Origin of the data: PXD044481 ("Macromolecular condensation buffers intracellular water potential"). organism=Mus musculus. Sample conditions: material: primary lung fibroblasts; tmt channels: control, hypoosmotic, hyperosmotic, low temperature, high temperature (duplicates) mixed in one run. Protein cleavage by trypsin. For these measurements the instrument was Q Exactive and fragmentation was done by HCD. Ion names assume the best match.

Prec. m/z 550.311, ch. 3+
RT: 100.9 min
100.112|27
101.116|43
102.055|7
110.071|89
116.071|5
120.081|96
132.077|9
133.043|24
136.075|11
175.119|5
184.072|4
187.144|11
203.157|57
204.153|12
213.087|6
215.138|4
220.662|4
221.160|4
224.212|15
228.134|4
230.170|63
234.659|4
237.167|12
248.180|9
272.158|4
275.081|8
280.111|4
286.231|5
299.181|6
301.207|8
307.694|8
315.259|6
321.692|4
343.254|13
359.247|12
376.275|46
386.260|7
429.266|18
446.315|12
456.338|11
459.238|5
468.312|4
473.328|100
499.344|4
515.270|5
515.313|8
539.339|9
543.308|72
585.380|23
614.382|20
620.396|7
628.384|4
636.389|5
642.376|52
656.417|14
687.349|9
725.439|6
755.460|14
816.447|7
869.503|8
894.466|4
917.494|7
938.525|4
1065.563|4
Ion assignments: 120.081 -> Imm-F | 133.043 -> Imm-C(cam) | 228.134 -> internal-IN | 230.170 -> whole tag | 237.167 -> y2++ | 275.081 -> internal-NC(+57.02) | 301.207 -> b1 | 359.247 -> y1-NH3 | 376.275 -> y1 | 429.266 -> b2 | 473.328 -> y2 | 515.313 -> a3 | 543.308 -> b3 | 614.382 -> a4 | 620.396 -> y3 | 642.376 -> b4 | 755.460 -> b5 | 869.503 -> b6 | 894.466 -> y5
Sequence: (+229.16)-AQNVINC(+57.02)FPK(+229.16)
Probability correct: 99%
Close rivals: none in contention
Bond coverage: 9 of 9 | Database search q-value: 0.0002 | Species: Mus musculus | Neutral mass: 1647.911 Da